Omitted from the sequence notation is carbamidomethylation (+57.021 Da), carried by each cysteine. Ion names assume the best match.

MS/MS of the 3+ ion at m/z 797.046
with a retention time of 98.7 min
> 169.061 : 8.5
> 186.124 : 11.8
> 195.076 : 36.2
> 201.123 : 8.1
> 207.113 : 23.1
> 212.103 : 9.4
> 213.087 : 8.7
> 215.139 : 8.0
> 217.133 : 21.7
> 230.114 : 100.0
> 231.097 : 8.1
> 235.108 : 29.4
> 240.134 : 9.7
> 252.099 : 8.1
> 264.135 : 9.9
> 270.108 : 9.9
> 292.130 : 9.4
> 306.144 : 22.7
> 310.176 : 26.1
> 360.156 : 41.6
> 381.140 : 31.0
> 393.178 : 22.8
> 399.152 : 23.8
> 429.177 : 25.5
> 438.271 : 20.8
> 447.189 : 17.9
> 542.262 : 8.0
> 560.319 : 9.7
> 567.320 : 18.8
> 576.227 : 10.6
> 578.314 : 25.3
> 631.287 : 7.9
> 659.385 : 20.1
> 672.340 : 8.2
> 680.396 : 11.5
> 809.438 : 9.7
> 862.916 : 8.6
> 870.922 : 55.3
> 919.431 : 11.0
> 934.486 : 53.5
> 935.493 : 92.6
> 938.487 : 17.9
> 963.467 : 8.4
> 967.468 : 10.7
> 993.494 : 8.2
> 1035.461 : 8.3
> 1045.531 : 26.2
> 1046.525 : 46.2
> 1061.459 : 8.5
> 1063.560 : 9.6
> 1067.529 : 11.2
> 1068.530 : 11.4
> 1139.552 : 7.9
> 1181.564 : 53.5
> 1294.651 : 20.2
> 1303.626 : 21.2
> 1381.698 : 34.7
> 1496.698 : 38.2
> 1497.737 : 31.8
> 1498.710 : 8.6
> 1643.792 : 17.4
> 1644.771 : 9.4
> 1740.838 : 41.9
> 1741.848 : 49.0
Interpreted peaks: y2 +YK = 310.176, y3 +K = 438.271, y4 +E = 567.320, y5 +I = 680.396, y6 +E = 809.438, y7 +E = 938.487, y8 +E = 1067.529, y9 +N = 1181.564, y10 +I = 1294.651, y11 +S = 1381.698, y12 +D = 1496.698, y13 +F = 1643.792, y14 +P = 1740.838, y14(2+) = 870.922, y16(2+) +AN = 963.467, b2 +TQ = 230.114, b3 +Y = 393.178, y15-NH3(2+) = 919.431, b2-H2O = 212.103, b2-NH3 = 213.087, b4-NH3 = 447.189, b6-H2O = 631.287, internal SI = 201.123, internal YA-CO = 207.113, internal YA = 235.108, internal QY-CO = 264.135, internal QY = 292.130, internal YAA = 306.144, internal PFD = 360.156, y8 iso1 = 1068.530, y14 iso1 = 1741.848
Proposed sequence: TQYAANPFDSINEEEIEKYK
Certainty: confident, 99%
PTMs: none
Formula: C106H157N25O38
Calculated mass: 2388.1121 Da
Share of listed intensity explained: 55%
Bond coverage: 16 of 19
Protein: ADD (MEDL_12448, A0A8S3QPR8)
Protein's organism: Mytilus edulis
Order taken from the database: T1-Q2, A5-N6, Y19-K20

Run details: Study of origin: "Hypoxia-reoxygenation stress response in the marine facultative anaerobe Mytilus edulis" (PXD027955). The sample comes from Mytilus edulis. Sample details: material: digestive gland mitochondria; extract: phosphoprotein enrichment; treatment: hypoxia-reoxygenation (10 min anoxia, 15 min reoxygenation). Protease: trypsin. Acquired on Q Exactive.